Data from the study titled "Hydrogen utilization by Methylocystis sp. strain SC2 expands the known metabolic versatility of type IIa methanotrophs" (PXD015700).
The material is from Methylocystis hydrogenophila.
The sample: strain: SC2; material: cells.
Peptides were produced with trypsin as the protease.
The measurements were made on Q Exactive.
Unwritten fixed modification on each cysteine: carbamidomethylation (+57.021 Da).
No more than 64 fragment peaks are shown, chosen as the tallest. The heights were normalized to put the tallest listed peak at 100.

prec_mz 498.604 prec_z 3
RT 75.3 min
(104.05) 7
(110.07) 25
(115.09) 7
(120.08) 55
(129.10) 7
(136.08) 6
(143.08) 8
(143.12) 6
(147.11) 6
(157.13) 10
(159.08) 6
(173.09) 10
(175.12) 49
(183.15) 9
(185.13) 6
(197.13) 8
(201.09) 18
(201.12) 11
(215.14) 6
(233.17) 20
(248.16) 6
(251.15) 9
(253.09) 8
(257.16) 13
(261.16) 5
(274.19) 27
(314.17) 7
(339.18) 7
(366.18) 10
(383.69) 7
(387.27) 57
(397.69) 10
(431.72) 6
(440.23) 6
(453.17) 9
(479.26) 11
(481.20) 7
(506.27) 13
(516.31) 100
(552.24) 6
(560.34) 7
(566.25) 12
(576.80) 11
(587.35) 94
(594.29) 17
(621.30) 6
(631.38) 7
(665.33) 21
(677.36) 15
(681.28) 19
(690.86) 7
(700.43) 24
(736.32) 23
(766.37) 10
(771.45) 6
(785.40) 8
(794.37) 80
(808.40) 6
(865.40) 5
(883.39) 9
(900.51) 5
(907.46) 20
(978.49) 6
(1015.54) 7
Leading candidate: no confident match
Precursor neutral mass: 1492.790 Da